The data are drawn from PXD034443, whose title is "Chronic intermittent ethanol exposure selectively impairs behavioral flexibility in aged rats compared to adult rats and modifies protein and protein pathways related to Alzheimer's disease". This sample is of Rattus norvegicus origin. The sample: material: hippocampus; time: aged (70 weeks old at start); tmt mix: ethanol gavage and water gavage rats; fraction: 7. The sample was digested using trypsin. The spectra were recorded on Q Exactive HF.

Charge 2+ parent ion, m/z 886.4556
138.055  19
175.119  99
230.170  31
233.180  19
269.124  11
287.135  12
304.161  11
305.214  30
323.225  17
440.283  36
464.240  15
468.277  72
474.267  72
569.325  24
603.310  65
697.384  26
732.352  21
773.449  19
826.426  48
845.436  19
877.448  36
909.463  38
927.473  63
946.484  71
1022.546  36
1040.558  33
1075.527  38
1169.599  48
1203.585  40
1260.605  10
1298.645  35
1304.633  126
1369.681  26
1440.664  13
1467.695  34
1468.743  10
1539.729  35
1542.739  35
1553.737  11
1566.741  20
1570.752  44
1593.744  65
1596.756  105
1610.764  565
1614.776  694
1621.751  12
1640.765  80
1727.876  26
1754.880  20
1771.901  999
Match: (tmtpro)-YTQETIEEAVER
Chance of being right: 99%
Also possible: nothing close
Monoisotopic mass: 1770.8960 Da; Backbone bonds with an ion: 11 of 11; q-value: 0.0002; Taxon: Rattus norvegicus; Order taken from the database: none
Matched peaks: 175.119 -> y1, 287.135 -> y2-NH3, 304.161 -> y2, 305.214 -> whole tag, 440.283 -> a1, 468.277 -> b1, 474.267 -> y4, 569.325 -> b2, 603.310 -> y5, 697.384 -> b3, 732.352 -> y6, 826.426 -> b4, 845.436 -> y7, 877.448 -> parent-H2O 2+, 909.463 -> b5-H2O, 927.473 -> b5, 946.484 -> y8, 1022.546 -> b6-H2O, 1040.558 -> b6, 1075.527 -> y9, 1169.599 -> b7, 1203.585 -> y10, 1298.645 -> b8, 1304.633 -> y11, 1369.681 -> b9, 1468.743 -> b10, 1771.901 -> parent